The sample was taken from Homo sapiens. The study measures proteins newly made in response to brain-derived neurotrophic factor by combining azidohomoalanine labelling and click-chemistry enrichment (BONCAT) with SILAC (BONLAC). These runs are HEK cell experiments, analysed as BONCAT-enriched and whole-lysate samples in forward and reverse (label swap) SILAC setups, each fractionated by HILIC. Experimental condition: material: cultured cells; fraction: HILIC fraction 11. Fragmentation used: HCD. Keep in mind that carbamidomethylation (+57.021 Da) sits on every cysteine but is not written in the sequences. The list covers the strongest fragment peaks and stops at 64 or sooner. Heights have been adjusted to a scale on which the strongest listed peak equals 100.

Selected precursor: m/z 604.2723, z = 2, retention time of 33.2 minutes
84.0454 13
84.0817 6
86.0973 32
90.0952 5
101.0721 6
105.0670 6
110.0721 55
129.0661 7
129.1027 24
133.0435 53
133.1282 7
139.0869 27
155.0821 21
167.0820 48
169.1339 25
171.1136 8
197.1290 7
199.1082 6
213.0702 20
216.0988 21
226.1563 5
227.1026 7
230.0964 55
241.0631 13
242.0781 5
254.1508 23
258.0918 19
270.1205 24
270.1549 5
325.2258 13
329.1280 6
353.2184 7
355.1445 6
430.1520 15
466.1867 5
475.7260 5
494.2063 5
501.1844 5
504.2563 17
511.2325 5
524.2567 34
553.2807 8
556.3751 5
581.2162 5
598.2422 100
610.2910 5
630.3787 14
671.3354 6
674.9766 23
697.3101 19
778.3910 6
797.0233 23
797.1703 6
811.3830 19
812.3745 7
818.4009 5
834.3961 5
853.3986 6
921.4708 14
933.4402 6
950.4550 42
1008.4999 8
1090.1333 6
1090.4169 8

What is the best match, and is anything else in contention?
CPPGVVPACHN
Confidence: 0.99

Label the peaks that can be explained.
270.1205 [y2] | 430.1520 [y3] | 501.1844 [y4] | 598.2422 [y5] | 697.3101 [y6] | 853.3986 [y8] | 950.4550 [y9] | 475.7260 [y9++] | 524.2567 [y10++] | 258.0918 [b2] | 355.1445 [b3] | 511.2325 [b5] | 778.3910 [b8] | 581.2162 [y5-NH3] | 133.0435 [a1] | 230.0964 [a2] | 155.0821 [internal PG] | 169.1339 [internal VP-CO] | 197.1290 [internal VP] | 254.1508 [internal PGV] | 329.1280 [internal PAC] | 353.2184 [internal PGVV] | 466.1867 [internal PACH] | 110.0721 [immonium H]